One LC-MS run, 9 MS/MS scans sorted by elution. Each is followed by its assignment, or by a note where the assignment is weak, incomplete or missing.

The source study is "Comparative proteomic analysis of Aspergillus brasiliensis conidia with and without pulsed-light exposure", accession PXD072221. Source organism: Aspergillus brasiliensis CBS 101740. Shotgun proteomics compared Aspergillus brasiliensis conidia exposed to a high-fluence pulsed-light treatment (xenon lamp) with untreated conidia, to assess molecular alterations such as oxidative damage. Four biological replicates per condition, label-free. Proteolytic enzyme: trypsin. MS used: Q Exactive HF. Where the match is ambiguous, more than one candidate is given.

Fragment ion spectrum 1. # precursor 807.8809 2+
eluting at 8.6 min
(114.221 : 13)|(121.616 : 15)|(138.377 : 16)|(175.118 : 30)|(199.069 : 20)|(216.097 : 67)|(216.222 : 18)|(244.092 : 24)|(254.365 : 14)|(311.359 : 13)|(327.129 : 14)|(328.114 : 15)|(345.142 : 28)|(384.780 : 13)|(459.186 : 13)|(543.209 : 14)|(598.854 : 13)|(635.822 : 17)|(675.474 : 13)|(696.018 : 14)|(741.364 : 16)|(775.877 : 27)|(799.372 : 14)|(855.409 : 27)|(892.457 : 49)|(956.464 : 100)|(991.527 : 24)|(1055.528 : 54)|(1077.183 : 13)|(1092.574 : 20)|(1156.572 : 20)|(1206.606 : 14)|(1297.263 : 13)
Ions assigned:
ion	m/z
y(1) +R	175.118
y(6)	741.364
y(7) +N	855.409
y(8) +T	956.464
y(9) +V	1055.528
y(10) +T	1156.572
y(11)^2 +N	635.822
b(2) +TN	216.097
b(3) +E	345.142
b(4) +N	459.186
y(8)-64	892.457
y(9)-64	991.527
y(10)-64	1092.574
b(2)-17	199.069
b(3)-18	327.129
b(3)-17	328.114
b(5)-17	543.209
precursor-64^2	775.877
precursor-17^2	799.372
internal NE	244.092
Proposed sequence: TNENTVTNAM(+15.99)YGKR [confident]
Theoretical neutral mass: 1613.7468 Da
Matched intensity: 77%
Protein: Alcohol dehydrogenase-like N-terminal domain-containing protein (ASPBRDRAFT_45633, A0A1L9UCB3)
Taxon: Aspergillus brasiliensis
Precursor neutral mass: 1613.747 Da
Order not fixed by the main ion series: T1-N2, A9-K13

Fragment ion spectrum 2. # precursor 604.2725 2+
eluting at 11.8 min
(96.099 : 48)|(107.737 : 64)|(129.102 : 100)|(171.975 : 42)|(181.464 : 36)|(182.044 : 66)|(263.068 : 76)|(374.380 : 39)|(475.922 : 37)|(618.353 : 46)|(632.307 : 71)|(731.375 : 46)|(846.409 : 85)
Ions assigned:
ion	m/z
y(5)	632.307
y(6) +V	731.375
y(7) +D	846.409
b(2) +DM(+15.99)	263.068
Proposed sequence: DM(+15.99)VDVTNNQR [fairly confident]
Theoretical neutral mass: 1206.5299 Da
Matched intensity: 37%
Protein: Catalase (ASPBRDRAFT_130627, A0A1L9UD77)
Taxon: Aspergillus brasiliensis
Precursor neutral mass: 1206.530 Da
Order not fixed by the main ion series: D1-M2, T6-R10

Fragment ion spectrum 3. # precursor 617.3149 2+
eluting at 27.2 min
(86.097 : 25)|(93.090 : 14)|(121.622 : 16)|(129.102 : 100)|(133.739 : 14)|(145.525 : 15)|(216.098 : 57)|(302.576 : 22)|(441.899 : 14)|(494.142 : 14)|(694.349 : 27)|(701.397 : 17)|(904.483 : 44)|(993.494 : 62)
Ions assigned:
ion	m/z
y(6)	694.349
y(8) +PI	904.483
b(2) +TN	216.098
y(1)-18	129.102
imm L/I	86.097
Proposed sequence: TNNPIFQNASK [fairly confident]
Theoretical neutral mass: 1232.6149 Da
Matched intensity: 57%
Protein: Tricalbin (ASPBRDRAFT_34995, A0A1L9U4F8)
Taxon: Aspergillus brasiliensis
Precursor neutral mass: 1232.615 Da
Order not fixed by the main ion series: T1-N2, P4-I5, F6-K11

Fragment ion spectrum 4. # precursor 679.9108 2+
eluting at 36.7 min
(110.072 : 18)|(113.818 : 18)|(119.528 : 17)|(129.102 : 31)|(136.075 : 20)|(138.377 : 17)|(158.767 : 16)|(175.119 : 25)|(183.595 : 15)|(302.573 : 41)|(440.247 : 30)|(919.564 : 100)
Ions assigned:
ion	m/z
y(1) +R	175.119
y(8)	919.564
b(4)	440.247
Proposed sequence: KPVDPPPIVQIR [tentative]
Precursor neutral mass: 1357.807 Da

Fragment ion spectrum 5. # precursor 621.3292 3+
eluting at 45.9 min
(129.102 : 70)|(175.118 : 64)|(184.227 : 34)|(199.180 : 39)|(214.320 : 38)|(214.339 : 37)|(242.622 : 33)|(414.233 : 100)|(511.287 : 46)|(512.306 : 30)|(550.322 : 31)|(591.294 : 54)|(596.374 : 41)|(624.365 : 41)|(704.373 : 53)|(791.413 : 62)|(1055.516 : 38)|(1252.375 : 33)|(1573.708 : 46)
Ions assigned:
ion	m/z
y(5)	591.294
y(6) +I	704.373
y(7) +S	791.413
b(4)	414.233
b(5) +P	511.287
b(6) +I	624.365
y(1)-18	129.102
a(6)	596.374
Proposed sequence: KGDLPISTGTTSIDESLK [fairly confident]
Theoretical neutral mass: 1860.9680 Da
Matched intensity: 52%
Protein: Uncharacterized protein (ASPBRDRAFT_671211, A0A1L9UPN0)
Taxon: Aspergillus brasiliensis
Precursor neutral mass: 1860.966 Da
Order not fixed by the main ion series: K1-L4, S7-T11, D14-K18

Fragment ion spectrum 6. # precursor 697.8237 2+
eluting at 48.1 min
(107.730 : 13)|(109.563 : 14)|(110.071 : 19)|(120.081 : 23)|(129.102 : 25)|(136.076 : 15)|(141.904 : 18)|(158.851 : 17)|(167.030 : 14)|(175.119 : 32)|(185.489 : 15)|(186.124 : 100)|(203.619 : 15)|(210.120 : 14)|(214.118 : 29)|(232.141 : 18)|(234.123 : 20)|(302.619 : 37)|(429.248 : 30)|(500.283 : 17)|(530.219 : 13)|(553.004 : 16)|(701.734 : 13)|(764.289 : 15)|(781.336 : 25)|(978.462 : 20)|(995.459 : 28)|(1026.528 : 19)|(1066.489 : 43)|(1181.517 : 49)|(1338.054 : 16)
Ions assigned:
ion	m/z
y(1) +R	175.119
y(6)	781.336
y(8) +TI	995.459
y(9) +A	1066.489
y(10) +D	1181.517
b(2) +NV	214.118
a(2)	186.124
Proposed sequence: NVDATIQSMEMR [fairly confident]
Theoretical neutral mass: 1393.6330 Da
Matched intensity: 41%
Protein: Eisosome protein 1 (ASPBRDRAFT_45014, A0A1L9UGF9)
Taxon: Aspergillus brasiliensis
Precursor neutral mass: 1393.633 Da
Order not fixed by the main ion series: N1-V2, T5-I6, Q7-M11

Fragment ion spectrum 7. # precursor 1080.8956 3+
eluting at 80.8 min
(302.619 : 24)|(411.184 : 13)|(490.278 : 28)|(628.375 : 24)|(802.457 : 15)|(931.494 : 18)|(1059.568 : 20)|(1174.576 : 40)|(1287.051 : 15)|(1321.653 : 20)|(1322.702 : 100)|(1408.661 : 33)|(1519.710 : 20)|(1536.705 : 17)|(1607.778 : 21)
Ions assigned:
ion	m/z
y(4)	490.278
y(8)	802.457
y(9) +E	931.494
y(10) +Q	1059.568
y(11) +D	1174.576
y(12) +F	1321.653
y(15) +AQS	1607.778
b(6)	628.375
b(14)	1322.702
y(14)-17	1519.710
Proposed sequence: VTTVARPLSGPAGDPTLAQSFDQEAAAVLMAR [fairly confident]
Theoretical neutral mass: 3239.6609 Da
Matched intensity: 75%
Protein: Protein transport protein SEC23 (ASPBRDRAFT_118387, A0A1L9UTT4)
Taxon: Aspergillus brasiliensis
Precursor neutral mass: 3239.665 Da
Order not fixed by the main ion series: V1-R6, P7-D14, P15-L17, A18-S20, A25-V28, L29-R32

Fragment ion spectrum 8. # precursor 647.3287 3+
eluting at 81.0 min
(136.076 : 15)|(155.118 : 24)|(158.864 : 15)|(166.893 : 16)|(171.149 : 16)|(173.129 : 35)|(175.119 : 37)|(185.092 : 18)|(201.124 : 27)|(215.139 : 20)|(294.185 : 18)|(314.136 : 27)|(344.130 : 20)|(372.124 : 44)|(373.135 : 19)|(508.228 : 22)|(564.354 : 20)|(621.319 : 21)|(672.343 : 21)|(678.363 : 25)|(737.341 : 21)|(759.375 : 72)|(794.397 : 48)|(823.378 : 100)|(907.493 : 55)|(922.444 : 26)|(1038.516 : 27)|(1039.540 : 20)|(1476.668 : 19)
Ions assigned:
ion	m/z
y(2) +FK	294.185
y(5) +AAK	564.354
y(7) +DD	794.397
y(8) +I	907.493
y(9) +M	1038.516
b(2) +LS	201.124
a(2)	173.129
internal DDAA	373.135
Proposed sequence: LSTTEIEQMIDDAAKFK [fairly confident]
Theoretical neutral mass: 1938.9608 Da
Matched intensity: 29%
Protein: Endoplasmic reticulum chaperone BIP (ASPBRDRAFT_42852, A0A1L9UIM5)
Taxon: Aspergillus brasiliensis
Precursor neutral mass: 1938.964 Da
Order not fixed by the main ion series: L1-S2, T3-Q8, A13-K15, F16-K17

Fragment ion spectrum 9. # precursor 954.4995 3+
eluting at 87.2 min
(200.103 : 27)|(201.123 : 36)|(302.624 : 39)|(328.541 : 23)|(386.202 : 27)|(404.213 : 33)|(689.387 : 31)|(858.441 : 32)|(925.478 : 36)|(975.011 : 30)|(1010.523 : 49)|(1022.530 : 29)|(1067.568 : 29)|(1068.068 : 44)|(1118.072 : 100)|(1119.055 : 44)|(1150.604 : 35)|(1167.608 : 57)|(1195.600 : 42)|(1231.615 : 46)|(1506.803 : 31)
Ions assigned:
ion	m/z
y(3) +QEK	404.213
y(6) +ATI	689.387
y(9) +DAF	1022.530
y(10) +K	1150.604
y(14)	1506.803
y(17)^2 +TEI	925.478
y(18)^2 +V	975.011
y(19)^2 +A	1010.523
y(20)^2 +N	1067.568
y(21)^2 +T	1118.072
y(22)^2 +V	1167.608
b(2) +LS	201.123
y(3)-18	386.202
internal AQ	200.103
y(20)^2 M+1	1068.068
Proposed sequence: LSAQQVTNAVTEIEGGIKDAFATIQEK [fairly confident]
Theoretical neutral mass: 2860.4818 Da
Matched intensity: 72%
Protein: Uncharacterized protein (ASPBRDRAFT_201675, A0A1L9U1N3)
Taxon: Aspergillus brasiliensis
Precursor neutral mass: 2860.477 Da
Order not fixed by the main ion series: L1-S2, A3-Q5, T11-I13, E14-I17, D19-F21, A22-I24, Q25-K27